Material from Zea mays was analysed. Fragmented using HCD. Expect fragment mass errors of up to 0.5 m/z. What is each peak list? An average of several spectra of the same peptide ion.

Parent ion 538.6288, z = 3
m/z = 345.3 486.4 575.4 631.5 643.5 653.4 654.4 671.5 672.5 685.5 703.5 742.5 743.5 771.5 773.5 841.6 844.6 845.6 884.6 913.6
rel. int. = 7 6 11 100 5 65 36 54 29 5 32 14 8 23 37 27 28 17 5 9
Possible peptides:
#1 RAGADVTVAAAGAGTGLR (probable)
Molecular formula: C66H116N24O23 | Theoretical neutral mass: 1612.8645 Da | Intensity explained: 83%
Fragment matches:
345.3  y3
631.5  y7
773.5  y9
844.6  y10
671.5  b7
841.6  b9
486.4  y5-NH3
653.4  b7-H2O
643.5  a7
742.5  a8
884.6  a10
654.4  b7-H2O 13C
672.5  b7 13C
845.6  y10 13C